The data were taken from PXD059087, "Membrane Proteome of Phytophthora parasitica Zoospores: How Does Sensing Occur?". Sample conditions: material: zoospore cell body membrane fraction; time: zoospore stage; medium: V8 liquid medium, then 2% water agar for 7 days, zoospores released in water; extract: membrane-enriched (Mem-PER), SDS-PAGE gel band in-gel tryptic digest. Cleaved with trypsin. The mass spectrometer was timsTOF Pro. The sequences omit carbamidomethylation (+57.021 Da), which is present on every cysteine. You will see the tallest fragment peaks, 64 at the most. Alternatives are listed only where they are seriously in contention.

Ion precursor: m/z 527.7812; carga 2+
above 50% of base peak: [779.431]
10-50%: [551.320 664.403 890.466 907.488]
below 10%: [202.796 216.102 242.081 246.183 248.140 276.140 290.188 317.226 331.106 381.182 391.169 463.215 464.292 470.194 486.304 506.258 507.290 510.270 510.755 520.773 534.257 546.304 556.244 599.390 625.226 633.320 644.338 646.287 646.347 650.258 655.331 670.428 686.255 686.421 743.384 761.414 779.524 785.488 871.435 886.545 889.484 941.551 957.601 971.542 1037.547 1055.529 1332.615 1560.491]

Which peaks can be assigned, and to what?
m/z 246.183: y(2) +VK
m/z 464.292: y(4) +FA
m/z 551.320: y(5) +S
m/z 664.403: y(6) +L
m/z 779.431: y(7) +D
m/z 907.488: y(8) +Q
m/z 391.169: b(3) +FQD
m/z 761.414: y(7)-H2O
m/z 889.484: y(8)-H2O
m/z 890.466: y(8)-NH3
m/z 248.140: a(2)

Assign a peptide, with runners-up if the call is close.
FQDLSFAVK
Conf.: 0.99
Other contenders: n/a

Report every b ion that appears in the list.
b3.

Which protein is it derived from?
ABC transporter domain-containing protein (L917_07220, W2LBQ6), residues 87 to 95 (not unique: other genes encoding it, 4).

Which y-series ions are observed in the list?
y2, y4, y5, y6, y7 and y8.